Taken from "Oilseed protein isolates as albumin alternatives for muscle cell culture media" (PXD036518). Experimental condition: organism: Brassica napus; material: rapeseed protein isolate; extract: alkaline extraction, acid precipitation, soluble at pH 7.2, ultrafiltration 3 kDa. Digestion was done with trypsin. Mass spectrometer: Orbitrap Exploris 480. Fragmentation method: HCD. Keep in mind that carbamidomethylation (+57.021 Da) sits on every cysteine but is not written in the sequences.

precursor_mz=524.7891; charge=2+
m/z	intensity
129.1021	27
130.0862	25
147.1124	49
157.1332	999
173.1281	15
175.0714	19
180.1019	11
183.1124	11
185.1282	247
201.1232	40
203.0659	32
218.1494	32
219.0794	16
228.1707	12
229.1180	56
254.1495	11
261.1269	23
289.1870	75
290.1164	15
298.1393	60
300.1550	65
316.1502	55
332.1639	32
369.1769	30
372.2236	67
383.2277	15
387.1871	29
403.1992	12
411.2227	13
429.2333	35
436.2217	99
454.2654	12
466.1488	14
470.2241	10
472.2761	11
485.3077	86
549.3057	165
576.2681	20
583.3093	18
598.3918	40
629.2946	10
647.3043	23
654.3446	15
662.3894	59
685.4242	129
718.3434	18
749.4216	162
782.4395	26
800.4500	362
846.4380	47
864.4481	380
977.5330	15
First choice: ALDSLLM[Oxidation]AAK, very strong, 99%
PTMs: oxidation on M7
Calculated monoisotopic mass: 1047.5634 Da
Bond coverage: 9 of 9
Peak assignments:
129.1021	27	y1-H2O
130.0862	25	y1-NH3
147.1124	49	y1
157.1332	999	a2
173.1281	15	?
175.0714	19	int(DS-CO)
180.1019	11	?
183.1124	11	?
185.1282	247	b2
201.1232	40	y2-NH3
203.0659	32	int(DS)
218.1494	32	y2
219.0794	16	int(M[Oxidation]A)
228.1707	12	?
229.1180	56	int(LD)
254.1495	11	?
261.1269	23	int(LM[Oxidation])
289.1870	75	y3
290.1164	15	int(M[Oxidation]AA)
298.1393	60	int(LDS-H2O)
300.1550	65	b3
316.1502	55	int(LDS)
332.1639	32	int(LM[Oxidation]A)
369.1769	30	b4-H2O
372.2236	67	y4-CH4SO
383.2277	15	?
387.1871	29	b4
403.1992	12	int(LM[Oxidation]AA)
411.2227	13	?
429.2333	35	int(LDSL)
436.2217	99	y4
454.2654	12	?
466.1488	14	?
470.2241	10	?
472.2761	11	?
485.3077	86	y5-CH4SO
549.3057	165	y5
576.2681	20	?
583.3093	18	?
598.3918	40	y6-CH4SO
629.2946	10	?
647.3043	23	?
654.3446	15	?
662.3894	59	y6
685.4242	129	y7-CH4SO
718.3434	18	?
749.4216	162	y7
782.4395	26	?
800.4500	362	y8-CH4SO
846.4380	47	y8-H2O
864.4481	380	y8
977.5330	15	y9